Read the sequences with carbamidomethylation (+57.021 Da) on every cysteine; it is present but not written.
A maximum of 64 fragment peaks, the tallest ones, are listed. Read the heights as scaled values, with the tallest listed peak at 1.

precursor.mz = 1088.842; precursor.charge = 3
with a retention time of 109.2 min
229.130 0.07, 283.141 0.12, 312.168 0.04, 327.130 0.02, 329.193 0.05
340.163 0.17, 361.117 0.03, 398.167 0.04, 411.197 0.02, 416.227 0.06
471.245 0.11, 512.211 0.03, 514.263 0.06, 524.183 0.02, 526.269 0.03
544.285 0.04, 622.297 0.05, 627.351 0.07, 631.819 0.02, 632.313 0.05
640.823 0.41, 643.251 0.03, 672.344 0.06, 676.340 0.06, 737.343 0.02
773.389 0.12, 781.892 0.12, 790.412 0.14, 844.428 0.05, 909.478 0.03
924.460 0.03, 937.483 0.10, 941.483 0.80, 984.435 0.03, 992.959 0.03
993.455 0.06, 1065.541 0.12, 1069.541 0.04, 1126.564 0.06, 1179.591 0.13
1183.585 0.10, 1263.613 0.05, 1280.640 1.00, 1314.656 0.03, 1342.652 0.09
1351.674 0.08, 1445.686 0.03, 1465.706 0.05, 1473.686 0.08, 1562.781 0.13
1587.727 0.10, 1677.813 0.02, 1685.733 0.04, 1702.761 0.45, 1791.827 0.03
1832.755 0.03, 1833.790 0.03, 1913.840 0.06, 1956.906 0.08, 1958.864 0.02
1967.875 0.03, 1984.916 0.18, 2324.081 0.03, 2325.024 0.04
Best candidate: VREELYFQNYMNDPNAPGGQPATQQSGPR
Confidence: 99%
Could also be: nothing close
Bond coverage: 23 of 28
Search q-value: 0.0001
Stretches of unproven order: V1-E4, G27-R29
Ion assignments: 283.141 [int(PNA)], 312.168 [y(3)-NH3], 327.130 [int(NDP)], 329.193 [y(3)], 340.163 [int(NAPG)], 361.117 [int(MND)], 398.167 [int(DPNA)], 416.227 [y(4)], 471.245 [y(9) 2+], 514.263 [b(4)], 524.183 [int(YMND)], 526.269 [y(5)-H2O], 544.285 [y(5)], 627.351 [b(5)], 631.819 [y(13)-H2O 2+], 632.313 [y(13)-NH3 2+], 640.823 [y(13) 2+], 672.344 [y(6)], 676.340 [y(14) 2+], 737.343 [b(11) 2+], 773.389 [y(7)], 781.892 [y(16) 2+], 790.412 [b(6)], 844.428 [y(8)], 924.460 [y(9)-NH3], 937.483 [b(7)], 941.483 [y(9)], 984.435 [b(16)-NH3 2+], 992.959 [b(16) 2+], 993.455 [b(16) 2+ M+1], 1065.541 [b(8)], 1069.541 [y(10)], 1126.564 [y(11)], 1179.591 [b(9)], 1183.585 [y(12)], 1263.613 [y(13)-NH3], 1280.640 [y(13)], 1314.656 [a(10)], 1342.652 [b(10)], 1351.674 [y(14)], 1445.686 [a(11)], 1465.706 [y(15)], 1473.686 [b(11)], 1562.781 [y(16)], 1587.727 [b(12)], 1677.813 [y(17)], 1685.733 [b(13)-NH3], 1702.761 [b(13)], 1791.827 [y(18)], 1913.840 [b(15)], 1967.875 [b(16)-NH3]

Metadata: Source species: Arabidopsis thaliana. Cleaved with trypsin. The spectra were recorded on Q Exactive.